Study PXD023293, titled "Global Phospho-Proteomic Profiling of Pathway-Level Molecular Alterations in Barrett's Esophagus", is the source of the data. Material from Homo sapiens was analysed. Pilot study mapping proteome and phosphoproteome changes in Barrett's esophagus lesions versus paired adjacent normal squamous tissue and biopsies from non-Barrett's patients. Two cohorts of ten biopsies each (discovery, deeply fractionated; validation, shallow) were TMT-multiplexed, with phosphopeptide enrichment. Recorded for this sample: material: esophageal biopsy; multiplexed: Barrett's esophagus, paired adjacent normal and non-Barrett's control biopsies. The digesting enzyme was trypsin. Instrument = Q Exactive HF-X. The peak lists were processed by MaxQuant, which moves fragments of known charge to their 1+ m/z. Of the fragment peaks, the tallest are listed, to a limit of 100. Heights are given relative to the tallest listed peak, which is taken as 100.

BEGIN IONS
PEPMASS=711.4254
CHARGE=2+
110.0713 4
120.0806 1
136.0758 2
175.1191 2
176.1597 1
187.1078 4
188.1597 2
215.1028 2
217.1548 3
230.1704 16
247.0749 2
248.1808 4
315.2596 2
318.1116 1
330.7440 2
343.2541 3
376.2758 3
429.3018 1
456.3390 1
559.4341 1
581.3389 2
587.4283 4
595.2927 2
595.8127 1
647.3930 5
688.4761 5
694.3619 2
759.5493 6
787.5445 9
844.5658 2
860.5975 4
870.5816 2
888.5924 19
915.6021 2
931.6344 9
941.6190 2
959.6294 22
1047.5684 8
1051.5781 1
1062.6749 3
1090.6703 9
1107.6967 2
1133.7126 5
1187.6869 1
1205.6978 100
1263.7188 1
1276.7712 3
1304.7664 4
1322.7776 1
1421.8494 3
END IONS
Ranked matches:
1. [+229.1629]-K[+229.1629]TVTAMDVV (99%)
Modifications: a TMT 6/10/11-plex tag on the N-terminus and a TMT 6/10/11-plex tag on K1
Share of listed intensity explained: 79%
Bond coverage: 8 of 8
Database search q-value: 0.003
Source protein: Histone H4 (H4C1, P62805)
Protein positions: 80-88
Neutral mass: 1420.836 Da
Specificity: one end was not made by the enzyme
Residues the ladder does not order: none
Peak labels: 187.1078 = internal DV-CO, 215.1028 = internal DV, 217.1548 = y2, 230.1704 = tag ion, 247.0749 = internal MD, 318.1116 = internal AMD, 559.4341 = a1, 587.4283 = b1, 688.4761 = b2, 759.5493 = a3, 787.5445 = b3, 860.5975 = a4, 870.5816 = b4-H2O, 888.5924 = b4, 931.6344 = a5, 941.6190 = b5-H2O, 959.6294 = b5, 1062.6749 = a6, 1090.6703 = b6, 1187.6869 = b7-H2O, 1205.6978 = b7, 1276.7712 = a8, 1304.7664 = b8, 1421.8494 = p